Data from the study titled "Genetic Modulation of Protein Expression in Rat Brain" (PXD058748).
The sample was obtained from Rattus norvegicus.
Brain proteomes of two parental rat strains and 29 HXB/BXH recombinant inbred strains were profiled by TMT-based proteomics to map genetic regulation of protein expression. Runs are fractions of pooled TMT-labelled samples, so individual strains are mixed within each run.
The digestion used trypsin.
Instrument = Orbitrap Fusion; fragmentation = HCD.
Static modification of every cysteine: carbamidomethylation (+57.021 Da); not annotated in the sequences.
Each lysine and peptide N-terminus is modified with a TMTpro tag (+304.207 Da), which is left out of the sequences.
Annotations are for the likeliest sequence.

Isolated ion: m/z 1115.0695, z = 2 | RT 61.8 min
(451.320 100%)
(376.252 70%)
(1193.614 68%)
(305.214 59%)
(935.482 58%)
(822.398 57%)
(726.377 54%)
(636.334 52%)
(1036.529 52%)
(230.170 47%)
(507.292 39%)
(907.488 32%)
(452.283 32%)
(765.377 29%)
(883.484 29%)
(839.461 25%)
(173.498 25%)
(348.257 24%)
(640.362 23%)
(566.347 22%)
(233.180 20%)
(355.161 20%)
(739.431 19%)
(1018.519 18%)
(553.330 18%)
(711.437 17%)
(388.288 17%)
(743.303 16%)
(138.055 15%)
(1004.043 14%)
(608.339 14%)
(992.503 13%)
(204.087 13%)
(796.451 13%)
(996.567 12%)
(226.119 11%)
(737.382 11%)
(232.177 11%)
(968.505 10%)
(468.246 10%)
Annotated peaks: 451.320 (y1), 566.347 (y2), 726.377 (y3), 839.461 (y4), 968.505 (y5), 1193.614 (y7), 376.252 (b1), 507.292 (b2), 636.334 (b3), 765.377 (b4), 822.398 (b5), 935.482 (b6), 1036.529 (b7), 1018.519 (b7-H2O), 348.257 (a1), 608.339 (a3), 737.382 (a4), 907.488 (a6), 226.119 (int PQ), 355.161 (int PQE), 468.246 (int PQEI), 743.303 (int PQEICD), 305.214 (tag ion)
Leading candidate: AMEEGLTPQEICDK, firm, 99%
Mods: only the fixed ones | Elemental formula: C82[13C]14H159N19[15N]4O32S2 | Precursor error: -3.1 ppm | Matched intensity: 72% | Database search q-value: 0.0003 | Organism: Rattus norvegicus | Observed mass: 2228.124 Da | Order taken from the database: P8-Q9